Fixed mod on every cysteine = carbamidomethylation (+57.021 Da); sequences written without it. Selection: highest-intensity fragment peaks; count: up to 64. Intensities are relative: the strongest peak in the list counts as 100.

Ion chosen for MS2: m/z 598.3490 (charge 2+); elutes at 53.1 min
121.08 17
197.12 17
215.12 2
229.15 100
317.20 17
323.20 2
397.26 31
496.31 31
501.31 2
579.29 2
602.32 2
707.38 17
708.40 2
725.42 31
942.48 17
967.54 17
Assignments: 229.15 (y2+), 496.31 (b5+), 725.42 (b7+), 967.54 (b9+)
Sequences that fit:
1. SPIVVTQIEPL (prob. 0.90)
Calculated monoisotopic mass: 1194.6860 Da
Precursor error: -2.1 ppm
Share of listed intensity explained: 58%
Bonds covered: 3 of 10
Order not fixed by the main ion series: S1-V5, T6-Q7, I8-E9, P10-L11

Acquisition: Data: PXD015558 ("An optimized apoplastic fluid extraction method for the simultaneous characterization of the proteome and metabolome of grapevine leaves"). Origin (species): Vitis vinifera. The study optimises a vacuum-infiltration-centrifugation method to extract apoplastic fluid from grapevine leaves for simultaneous proteome and metabolome profiling. Two cultivars, Trincadeira and Regent, were sampled from clonal plants. Proteins were fractionated by 1D gel and digested in-gel. Apoplastic fluid from vacuum-infiltrated leaves; proteins precipitated with ammonium acetate in methanol, separated by 1D gel into two fractions, in-gel trypsin digestion; nanoLC425 Eksigent coupled to a TripleTOF 6600, search against NCBI Vitis vinifera. Sample conditions: material: leaf apoplastic fluid; extract: apoplastic proteins, methanol/ammonium acetate precipitated, in-gel trypsin digest. Digestion protease: trypsin. The spectra were recorded on TripleTOF 6600.